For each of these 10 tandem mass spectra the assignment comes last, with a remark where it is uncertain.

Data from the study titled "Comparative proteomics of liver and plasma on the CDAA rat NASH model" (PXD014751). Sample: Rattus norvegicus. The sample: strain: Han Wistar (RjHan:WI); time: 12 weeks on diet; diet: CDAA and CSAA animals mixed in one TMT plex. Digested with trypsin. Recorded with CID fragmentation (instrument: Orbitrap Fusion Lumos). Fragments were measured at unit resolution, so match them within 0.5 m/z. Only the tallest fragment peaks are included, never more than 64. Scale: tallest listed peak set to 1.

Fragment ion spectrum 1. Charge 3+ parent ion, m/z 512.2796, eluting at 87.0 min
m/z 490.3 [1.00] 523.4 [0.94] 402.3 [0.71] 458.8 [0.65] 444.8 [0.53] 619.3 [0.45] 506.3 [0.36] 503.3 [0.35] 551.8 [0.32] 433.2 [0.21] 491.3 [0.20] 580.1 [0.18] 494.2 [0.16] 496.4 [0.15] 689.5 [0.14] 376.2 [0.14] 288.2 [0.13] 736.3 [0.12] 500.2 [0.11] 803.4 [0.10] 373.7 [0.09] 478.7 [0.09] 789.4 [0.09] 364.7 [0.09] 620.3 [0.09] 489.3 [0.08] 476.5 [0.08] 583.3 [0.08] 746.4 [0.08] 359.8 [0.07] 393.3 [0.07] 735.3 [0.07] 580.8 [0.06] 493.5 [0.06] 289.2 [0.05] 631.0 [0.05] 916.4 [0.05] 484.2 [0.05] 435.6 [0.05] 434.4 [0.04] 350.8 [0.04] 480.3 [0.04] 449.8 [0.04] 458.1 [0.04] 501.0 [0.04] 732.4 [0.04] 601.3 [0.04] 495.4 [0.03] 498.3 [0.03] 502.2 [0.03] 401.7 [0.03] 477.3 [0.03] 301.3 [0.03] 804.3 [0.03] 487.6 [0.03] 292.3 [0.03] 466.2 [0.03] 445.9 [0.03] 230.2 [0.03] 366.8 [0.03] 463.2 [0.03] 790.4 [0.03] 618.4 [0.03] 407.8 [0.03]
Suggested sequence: (tmt)-EHSYGLEGGK(tmt), probability 99%
Fragment assignments: 490.3 is y3, 523.4 is b7(2+), 402.3 is b5(2+), 458.8 is b6(2+), 619.3 is y4, 506.3 is precursor-H2O(3+), 551.8 is b8(2+), 433.2 is y2, 491.3 is y3 iso1, 496.4 is b2, 376.2 is y1, 803.4 is b5, 373.7 is b4(2+), 789.4 is y6, 620.3 is y4 iso1, 583.3 is b3, 746.4 is b4, 916.4 is b6, 732.4 is y5, 601.3 is y4-H2O, 804.3 is b5 iso1, 366.8 is y5(2+), 790.4 is y6 iso1

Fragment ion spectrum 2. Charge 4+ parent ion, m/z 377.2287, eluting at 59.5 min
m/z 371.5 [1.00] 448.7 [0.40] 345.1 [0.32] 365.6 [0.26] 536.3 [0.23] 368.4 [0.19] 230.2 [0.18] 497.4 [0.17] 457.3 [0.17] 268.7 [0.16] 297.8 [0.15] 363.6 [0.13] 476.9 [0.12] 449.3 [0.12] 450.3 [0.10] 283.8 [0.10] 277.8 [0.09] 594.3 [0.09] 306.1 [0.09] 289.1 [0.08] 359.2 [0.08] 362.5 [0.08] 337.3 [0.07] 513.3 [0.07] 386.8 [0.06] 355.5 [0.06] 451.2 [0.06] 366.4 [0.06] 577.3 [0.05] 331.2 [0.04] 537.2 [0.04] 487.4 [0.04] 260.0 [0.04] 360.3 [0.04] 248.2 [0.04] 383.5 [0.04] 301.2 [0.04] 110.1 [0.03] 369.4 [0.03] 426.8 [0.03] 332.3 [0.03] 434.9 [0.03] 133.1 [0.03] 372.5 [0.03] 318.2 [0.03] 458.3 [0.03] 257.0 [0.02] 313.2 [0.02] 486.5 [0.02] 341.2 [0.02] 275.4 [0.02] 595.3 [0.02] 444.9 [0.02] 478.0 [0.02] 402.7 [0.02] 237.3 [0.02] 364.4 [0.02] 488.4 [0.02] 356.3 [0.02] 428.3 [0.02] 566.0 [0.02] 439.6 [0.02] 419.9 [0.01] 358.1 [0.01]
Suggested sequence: (tmt)-APRPSTGPHK(tmt), probability 98%
Protein match: Small ribosomal subunit protein eS4 (Rps4x, P62703)
Protein's organism: Rattus norvegicus
Fragment assignments: 448.7 is b7(2+), 536.3 is b3-H2O, 497.4 is b8(2+), 476.9 is y7(2+), 277.8 is b3(2+), 513.3 is y2, 301.2 is b1, 110.1 is Imm-H

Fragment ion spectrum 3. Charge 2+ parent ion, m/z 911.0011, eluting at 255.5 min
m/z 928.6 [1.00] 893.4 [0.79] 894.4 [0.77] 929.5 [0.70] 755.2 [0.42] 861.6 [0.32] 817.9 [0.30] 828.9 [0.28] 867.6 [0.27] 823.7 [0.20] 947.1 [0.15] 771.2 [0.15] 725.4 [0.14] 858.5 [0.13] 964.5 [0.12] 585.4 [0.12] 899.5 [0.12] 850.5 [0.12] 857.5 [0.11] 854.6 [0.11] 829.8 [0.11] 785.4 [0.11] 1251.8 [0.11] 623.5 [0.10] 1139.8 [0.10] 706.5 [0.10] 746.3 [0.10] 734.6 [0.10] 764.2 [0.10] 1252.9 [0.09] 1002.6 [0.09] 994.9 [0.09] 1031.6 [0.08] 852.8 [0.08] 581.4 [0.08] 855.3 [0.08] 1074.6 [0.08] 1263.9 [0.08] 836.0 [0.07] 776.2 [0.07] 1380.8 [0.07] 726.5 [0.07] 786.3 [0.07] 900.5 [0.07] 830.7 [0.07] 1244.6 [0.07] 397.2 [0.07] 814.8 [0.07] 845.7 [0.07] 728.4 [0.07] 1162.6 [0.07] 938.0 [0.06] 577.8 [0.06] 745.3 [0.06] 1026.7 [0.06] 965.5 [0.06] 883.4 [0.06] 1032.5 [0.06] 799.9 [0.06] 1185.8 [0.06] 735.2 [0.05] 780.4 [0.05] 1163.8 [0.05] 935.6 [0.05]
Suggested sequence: (tmt)-DLGTQLAPIIQEFF, probability 55%
Fragment assignments: 928.6 is b7, 893.4 is y7, 929.5 is b7 iso1, 964.5 is y8, 857.5 is b6, 1251.8 is b10, 1252.9 is b10 iso1, 965.5 is y8 iso1

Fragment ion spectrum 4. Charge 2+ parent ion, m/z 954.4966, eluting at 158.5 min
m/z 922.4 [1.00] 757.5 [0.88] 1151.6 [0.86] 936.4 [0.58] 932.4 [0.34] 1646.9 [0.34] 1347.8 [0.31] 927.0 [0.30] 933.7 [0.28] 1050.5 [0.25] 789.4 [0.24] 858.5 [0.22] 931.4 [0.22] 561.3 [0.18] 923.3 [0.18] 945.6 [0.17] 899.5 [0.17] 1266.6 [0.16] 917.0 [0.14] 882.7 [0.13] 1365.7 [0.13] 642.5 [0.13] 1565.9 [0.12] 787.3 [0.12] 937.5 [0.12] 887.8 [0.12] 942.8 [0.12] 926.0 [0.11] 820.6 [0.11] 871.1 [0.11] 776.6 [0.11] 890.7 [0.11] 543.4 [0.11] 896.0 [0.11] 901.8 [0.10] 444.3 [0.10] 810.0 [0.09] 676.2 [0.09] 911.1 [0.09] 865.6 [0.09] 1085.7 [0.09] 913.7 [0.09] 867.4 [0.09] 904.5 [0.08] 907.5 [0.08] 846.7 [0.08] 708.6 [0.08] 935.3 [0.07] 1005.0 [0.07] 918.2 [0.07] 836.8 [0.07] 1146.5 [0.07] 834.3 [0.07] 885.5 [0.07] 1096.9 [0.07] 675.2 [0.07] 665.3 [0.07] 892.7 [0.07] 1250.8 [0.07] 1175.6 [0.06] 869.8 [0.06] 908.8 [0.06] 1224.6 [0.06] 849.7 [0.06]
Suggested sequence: (tmt)-LTVVDTPGYGDAIN(deam)SR, probability 90%
Fragment assignments: 757.5 is b5, 1151.6 is y11, 936.4 is y9-NH3, 1646.9 is b14, 1347.8 is b11, 1050.5 is y10, 858.5 is b6, 561.3 is y5, 945.6 is precursor-H2O(2+), 1266.6 is y12, 1365.7 is y13, 642.5 is b4, 1565.9 is y15, 543.4 is b3, 444.3 is b2, 676.2 is y6, 935.3 is y9-H2O, 1175.6 is b9

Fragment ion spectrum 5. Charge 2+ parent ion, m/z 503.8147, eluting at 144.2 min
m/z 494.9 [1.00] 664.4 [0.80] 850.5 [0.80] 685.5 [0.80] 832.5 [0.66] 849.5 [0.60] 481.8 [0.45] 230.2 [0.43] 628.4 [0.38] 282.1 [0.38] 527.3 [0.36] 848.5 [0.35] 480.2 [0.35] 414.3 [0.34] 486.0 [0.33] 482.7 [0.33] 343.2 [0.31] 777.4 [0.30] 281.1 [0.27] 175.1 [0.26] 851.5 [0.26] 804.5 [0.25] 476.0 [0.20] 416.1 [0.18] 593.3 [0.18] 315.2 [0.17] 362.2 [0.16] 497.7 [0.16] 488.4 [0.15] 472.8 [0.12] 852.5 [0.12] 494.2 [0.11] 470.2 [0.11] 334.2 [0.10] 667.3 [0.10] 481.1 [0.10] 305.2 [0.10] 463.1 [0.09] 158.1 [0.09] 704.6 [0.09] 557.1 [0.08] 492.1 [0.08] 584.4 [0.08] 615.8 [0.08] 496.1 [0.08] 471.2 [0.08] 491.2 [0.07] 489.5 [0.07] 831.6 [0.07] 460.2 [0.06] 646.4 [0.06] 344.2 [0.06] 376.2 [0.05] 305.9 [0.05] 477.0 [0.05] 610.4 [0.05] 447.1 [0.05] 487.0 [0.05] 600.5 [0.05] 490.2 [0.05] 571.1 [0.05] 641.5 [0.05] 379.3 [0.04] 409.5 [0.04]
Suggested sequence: (tmt)-LALTGFR, probability 99%
Protein match: 3-hydroxyisobutyryl-CoA hydrolase, mitochondrial (Hibch, Q5XIE6)
Protein's organism: Rattus norvegicus
Fragment assignments: 494.9 is precursor-H2O(2+), 664.4 is y6, 685.5 is b5, 832.5 is b6, 628.4 is b4, 527.3 is b3, 480.2 is y4, 414.3 is b2, 343.2 is b1, 175.1 is y1, 804.5 is a6, 593.3 is y5, 315.2 is a1, 362.2 is y3-NH3, 667.3 is b5-H2O, 481.1 is y4 iso1, 158.1 is y1-NH3, 646.4 is y6-H2O, 610.4 is b4-H2O, 600.5 is a4, 379.3 is y3

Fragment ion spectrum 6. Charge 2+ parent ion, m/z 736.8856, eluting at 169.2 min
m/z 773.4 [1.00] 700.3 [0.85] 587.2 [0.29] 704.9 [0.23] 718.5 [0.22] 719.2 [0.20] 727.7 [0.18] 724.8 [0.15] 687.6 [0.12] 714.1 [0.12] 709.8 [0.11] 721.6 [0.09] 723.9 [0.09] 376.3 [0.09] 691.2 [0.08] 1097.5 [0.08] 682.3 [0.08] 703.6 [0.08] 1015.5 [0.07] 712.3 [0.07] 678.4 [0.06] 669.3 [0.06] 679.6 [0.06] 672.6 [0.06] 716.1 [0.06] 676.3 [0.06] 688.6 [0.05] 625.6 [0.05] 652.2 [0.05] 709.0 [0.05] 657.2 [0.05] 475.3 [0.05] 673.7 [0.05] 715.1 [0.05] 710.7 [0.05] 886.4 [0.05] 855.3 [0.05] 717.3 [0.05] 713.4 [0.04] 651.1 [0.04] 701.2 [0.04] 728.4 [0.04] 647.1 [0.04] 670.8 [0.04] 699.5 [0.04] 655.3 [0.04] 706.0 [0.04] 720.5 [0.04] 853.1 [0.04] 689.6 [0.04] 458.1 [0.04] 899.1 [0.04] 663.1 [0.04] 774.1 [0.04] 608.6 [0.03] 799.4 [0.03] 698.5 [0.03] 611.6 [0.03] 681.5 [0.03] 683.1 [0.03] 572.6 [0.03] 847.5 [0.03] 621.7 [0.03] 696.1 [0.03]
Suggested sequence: not identified

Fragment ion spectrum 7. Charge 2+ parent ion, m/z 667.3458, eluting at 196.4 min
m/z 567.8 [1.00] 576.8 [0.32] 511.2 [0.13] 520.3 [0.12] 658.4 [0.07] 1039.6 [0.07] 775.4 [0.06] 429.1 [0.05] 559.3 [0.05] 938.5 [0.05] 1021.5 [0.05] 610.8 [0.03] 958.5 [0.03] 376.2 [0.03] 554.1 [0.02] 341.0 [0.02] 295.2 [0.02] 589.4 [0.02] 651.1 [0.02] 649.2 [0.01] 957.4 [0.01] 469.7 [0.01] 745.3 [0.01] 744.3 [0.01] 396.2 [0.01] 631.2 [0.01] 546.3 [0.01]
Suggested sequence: (tmt)-EYGPVYTLY, probability 90%
Fragment assignments: 1039.6 is b7, 775.4 is b5, 559.3 is y4, 938.5 is b6, 1021.5 is b7-H2O, 958.5 is y8-NH3, 295.2 is y2, 396.2 is y3

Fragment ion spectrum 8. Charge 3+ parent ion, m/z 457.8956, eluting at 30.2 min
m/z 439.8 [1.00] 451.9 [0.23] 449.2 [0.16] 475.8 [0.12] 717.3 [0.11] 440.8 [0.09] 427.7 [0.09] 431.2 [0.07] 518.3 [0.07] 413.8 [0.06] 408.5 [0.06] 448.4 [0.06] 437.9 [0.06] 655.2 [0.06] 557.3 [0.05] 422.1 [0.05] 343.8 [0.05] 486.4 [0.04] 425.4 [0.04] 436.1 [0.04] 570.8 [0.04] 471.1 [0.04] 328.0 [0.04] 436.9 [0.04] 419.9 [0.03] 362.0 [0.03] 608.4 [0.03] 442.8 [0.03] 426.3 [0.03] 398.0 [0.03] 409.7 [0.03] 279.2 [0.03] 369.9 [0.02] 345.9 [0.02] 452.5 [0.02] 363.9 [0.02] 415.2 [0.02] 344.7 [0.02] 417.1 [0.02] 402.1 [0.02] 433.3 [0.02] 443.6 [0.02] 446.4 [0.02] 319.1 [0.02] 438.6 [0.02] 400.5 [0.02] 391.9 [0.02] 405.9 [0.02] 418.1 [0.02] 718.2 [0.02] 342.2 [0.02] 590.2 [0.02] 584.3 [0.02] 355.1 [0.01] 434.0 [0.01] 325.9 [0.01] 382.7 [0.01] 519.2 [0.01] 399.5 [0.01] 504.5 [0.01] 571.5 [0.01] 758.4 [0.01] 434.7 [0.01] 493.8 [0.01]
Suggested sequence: (tmt)-GQAAC(cam)HSAQGR, probability 99%
Fragment assignments: 451.9 is precursor-H2O(3+), 717.3 is b5, 427.7 is b6(2+), 431.2 is y4, 518.3 is y5, 655.2 is y6, 557.3 is b4, 486.4 is b3, 570.8 is b9(2+), 415.2 is b2, 718.2 is b5 iso1, 519.2 is y5 iso1

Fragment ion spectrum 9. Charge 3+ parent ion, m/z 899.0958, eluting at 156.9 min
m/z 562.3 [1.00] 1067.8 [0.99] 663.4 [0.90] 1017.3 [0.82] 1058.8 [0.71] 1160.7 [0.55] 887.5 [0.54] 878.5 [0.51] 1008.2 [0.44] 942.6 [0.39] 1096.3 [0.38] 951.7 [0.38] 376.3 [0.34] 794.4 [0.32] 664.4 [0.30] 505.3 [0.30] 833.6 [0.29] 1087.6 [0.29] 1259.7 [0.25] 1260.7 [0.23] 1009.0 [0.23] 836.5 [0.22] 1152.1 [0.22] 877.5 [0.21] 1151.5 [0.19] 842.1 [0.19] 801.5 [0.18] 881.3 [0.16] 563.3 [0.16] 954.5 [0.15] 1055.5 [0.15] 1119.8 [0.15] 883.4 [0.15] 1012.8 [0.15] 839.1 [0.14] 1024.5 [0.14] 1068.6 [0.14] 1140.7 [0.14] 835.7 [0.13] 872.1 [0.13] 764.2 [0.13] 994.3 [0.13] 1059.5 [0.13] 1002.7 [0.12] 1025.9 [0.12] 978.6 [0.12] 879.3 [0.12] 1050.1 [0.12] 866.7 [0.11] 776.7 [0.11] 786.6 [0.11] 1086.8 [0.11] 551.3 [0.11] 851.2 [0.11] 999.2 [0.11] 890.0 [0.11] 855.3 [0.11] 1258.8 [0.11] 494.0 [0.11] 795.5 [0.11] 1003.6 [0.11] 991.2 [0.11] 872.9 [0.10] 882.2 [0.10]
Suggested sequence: VIHNEFTLGEEC(cam)ELETMTGEK(tmt), probability 90%
Protein match: Fatty acid-binding protein, liver (Fabp1, P02692)
Protein's organism: Rattus norvegicus
Fragment assignments: 562.3 is y3, 1067.8 is b18(2+), 663.4 is y4, 1017.3 is b17(2+), 1160.7 is b20(2+), 878.5 is y6-NH3, 1008.2 is b17-H2O(2+), 942.6 is b16-H2O(2+), 1096.3 is b19(2+), 951.7 is b16(2+), 376.3 is y1, 794.4 is y5, 664.4 is y4 iso1, 505.3 is y2, 836.5 is b14(2+), 877.5 is y6-H2O, 1151.5 is b20-H2O(2+), 563.3 is y3 iso1, 954.5 is b8, 1024.5 is y7, 978.6 is y15(2+), 879.3 is y6-NH3 iso1, 795.5 is y5 iso1

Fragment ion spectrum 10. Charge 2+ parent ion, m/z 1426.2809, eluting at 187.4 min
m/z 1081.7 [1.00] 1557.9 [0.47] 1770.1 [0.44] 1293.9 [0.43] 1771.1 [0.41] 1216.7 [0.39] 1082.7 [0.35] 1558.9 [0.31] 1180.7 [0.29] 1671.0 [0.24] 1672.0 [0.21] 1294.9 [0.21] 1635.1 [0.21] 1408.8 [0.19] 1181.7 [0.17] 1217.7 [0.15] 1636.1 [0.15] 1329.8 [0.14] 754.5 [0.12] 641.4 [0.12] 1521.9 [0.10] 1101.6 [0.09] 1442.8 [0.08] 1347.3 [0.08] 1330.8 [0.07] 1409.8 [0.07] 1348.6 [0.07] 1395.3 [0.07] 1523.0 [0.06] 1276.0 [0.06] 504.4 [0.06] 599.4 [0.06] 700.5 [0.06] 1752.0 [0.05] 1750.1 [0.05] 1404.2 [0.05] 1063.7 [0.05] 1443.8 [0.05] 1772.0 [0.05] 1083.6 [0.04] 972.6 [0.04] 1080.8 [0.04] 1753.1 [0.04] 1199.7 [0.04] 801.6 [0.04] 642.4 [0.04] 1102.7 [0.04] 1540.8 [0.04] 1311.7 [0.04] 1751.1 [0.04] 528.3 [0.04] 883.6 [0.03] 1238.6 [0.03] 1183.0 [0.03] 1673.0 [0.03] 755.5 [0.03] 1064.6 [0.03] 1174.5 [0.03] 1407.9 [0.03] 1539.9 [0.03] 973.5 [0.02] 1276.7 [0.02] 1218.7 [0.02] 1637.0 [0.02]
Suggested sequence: (tmt)-AGGLATTGNEDILDIVPTEIHQK(tmt) selected as M+1, probability 99%
Protein match: Fructose-1,6-bisphosphatase 1 (Fbp1, P19112)
Protein's organism: Rattus norvegicus
Fragment assignments: 1081.7 is y7, 1557.9 is b14, 1770.1 is b16, 1293.9 is y9, 1771.1 is b16 iso1, 1216.7 is b11, 1082.7 is y7 iso1, 1558.9 is b14 iso1, 1180.7 is y8, 1671.0 is b15, 1672.0 is b15 iso1, 1294.9 is y9 iso1, 1635.1 is y12, 1408.8 is y10, 1181.7 is y8 iso1, 1217.7 is b11 iso1, 1636.1 is y12 iso1, 1329.8 is b12, 754.5 is y4, 641.4 is y3, 1521.9 is y11, 1101.6 is b10, 1442.8 is b13, 1330.8 is b12 iso1, 1409.8 is y10 iso1, 1523.0 is y11 iso1, 504.4 is y2, 599.4 is b5, 700.5 is b6, 1752.0 is b16-H2O, 1750.1 is y13, 1063.7 is y7-H2O, 1443.8 is b13 iso1, 972.6 is b9, 1199.7 is b11-NH3, 801.6 is b7, 642.4 is y3 iso1, 1102.7 is b10 iso1, 1540.8 is b14-NH3, 1311.7 is b12-H2O, 1751.1 is y13 iso1, 528.3 is b4, 883.6 is y5, 755.5 is y4 iso1, 1539.9 is b14-H2O, 973.5 is b9 iso1, 1276.7 is y9-NH3